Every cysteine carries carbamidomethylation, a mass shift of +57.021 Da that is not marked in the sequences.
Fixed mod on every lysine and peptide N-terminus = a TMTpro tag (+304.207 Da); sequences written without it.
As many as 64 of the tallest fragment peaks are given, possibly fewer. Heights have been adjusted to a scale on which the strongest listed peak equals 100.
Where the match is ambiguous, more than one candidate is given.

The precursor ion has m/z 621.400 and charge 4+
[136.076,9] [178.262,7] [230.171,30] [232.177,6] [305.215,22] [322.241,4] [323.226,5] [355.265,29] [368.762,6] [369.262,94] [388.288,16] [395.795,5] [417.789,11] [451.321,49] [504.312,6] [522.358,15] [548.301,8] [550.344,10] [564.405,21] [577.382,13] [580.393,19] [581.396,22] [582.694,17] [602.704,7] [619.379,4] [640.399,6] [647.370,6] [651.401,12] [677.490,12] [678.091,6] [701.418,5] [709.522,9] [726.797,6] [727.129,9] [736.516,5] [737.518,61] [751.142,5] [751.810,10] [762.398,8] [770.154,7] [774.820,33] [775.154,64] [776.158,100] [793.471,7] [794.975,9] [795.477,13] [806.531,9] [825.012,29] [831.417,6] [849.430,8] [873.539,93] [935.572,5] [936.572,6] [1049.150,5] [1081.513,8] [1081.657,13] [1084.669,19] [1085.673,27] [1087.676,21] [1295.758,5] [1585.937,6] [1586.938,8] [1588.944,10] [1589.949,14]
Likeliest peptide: KPPPSKEELLK [99%]
Chemical formula: C90[13C]28H200N18[15N]8O29
Calculated mass: 2481.5677 Da
Share of listed intensity explained: 42%
Backbone bonds with an ion: 7 of 10
Taxon: Mus musculus
Neutral mass: 2481.571 Da
Assigned peaks: {"whole tag": 305.22, "b1^2": 369.26, "b2^2": 417.79, "y1": 451.32, "y9^3": 550.34, "y2": 564.41, "y10^3": 582.69, "b8^3": 602.70, "b9^3": 640.40, "y3": 677.49, "b10^3": 678.09, "a1": 709.52, "b1": 737.52, "y4": 806.53, "y9^2": 825.01, "y10^2": 873.54, "y5": 935.57, "y5 13C": 936.57}

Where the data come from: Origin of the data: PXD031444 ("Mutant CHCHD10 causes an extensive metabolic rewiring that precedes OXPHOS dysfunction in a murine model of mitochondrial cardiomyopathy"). Species: Mus musculus. Sample conditions: material: heart. Proteins were digested with trypsin. MS/MS on Orbitrap Fusion Lumos, fragmentation by HCD.